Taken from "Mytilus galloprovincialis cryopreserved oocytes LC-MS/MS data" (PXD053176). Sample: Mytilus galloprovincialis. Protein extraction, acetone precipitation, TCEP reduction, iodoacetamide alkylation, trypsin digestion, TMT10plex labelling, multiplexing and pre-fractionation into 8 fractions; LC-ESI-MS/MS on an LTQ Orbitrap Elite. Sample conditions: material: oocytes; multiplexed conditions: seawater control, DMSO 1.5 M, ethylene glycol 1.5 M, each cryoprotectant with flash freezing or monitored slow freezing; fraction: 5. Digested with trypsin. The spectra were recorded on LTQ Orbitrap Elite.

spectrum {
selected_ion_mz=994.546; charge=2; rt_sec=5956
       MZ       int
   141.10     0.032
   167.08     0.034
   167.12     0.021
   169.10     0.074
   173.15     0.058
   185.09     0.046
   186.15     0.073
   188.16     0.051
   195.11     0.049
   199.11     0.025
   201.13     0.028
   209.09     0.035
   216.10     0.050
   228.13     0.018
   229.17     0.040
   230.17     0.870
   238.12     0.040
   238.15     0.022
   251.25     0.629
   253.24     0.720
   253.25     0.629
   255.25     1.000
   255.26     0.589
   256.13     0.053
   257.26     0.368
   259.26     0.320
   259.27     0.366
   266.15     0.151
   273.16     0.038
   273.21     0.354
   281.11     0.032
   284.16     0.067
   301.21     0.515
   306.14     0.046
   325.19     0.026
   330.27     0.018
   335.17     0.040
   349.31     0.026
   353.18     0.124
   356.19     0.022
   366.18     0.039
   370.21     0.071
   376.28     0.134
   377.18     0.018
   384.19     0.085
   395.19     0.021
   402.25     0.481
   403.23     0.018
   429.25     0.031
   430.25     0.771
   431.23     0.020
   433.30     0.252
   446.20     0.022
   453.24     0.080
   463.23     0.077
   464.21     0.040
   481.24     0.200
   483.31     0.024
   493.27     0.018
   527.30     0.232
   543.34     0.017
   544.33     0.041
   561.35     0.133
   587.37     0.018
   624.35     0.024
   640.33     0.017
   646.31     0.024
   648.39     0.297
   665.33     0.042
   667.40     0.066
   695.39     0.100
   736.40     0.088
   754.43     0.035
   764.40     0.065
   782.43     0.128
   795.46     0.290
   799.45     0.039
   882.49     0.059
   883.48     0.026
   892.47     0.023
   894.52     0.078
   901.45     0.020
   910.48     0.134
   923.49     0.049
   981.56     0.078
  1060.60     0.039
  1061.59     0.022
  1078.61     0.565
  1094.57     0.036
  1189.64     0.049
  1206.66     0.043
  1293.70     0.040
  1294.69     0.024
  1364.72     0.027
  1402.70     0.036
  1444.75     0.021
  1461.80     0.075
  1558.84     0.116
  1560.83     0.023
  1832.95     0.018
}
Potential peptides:
1. [TMT6plex]-AEPPASQPSVFSQGK[TMT6plex] (very high)
Modifications: a TMT 6/10/11-plex tag on the N-terminus and a TMT 6/10/11-plex tag on K15
Formula: C83[13C]8H144N20[15N]2O27
Matched intensity: 51%
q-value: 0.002
Source protein: Dyp-type peroxidase C-terminal domain-containing protein (MGAL_10B038734, A0A8B6GYJ9)
Organism: Mytilus galloprovincialis
Neutral mass: 1987.077 Da
Specificity: one end was not made by the enzyme
Residues the ladder does not order: none
Explained peaks: 230.17 cleaved tag, 238.12 internal PAS-18, 256.13 internal PAS, 266.15 internal PPA, 273.21 a1, 284.16 internal PSV, 301.21 b1, 353.18 internal PPAS, 376.28 y1, 384.19 internal PASQ, 395.19 internal EPPA, 402.25 a2, 430.25 b2, 431.23 internal PSVF, 433.30 y2, 481.24 internal PPASQ, 527.30 b3, 543.34 y3-18, 544.33 y3-17, 561.35 y3, 624.35 b4, 648.39 y4, 667.40 a5, 695.39 b5, 754.43 a6, 782.43 b6, 795.46 y5, 882.49 a7, 892.47 b7-18, 894.52 y6, 910.48 b7, 981.56 y7, 1060.60 y8-18, 1061.59 y8-17, 1078.61 y8, 1094.57 b9, 1189.64 y9-17, 1206.66 y9, 1293.70 y10, 1444.75 y12-17, 1461.80 y12, 1558.84 y13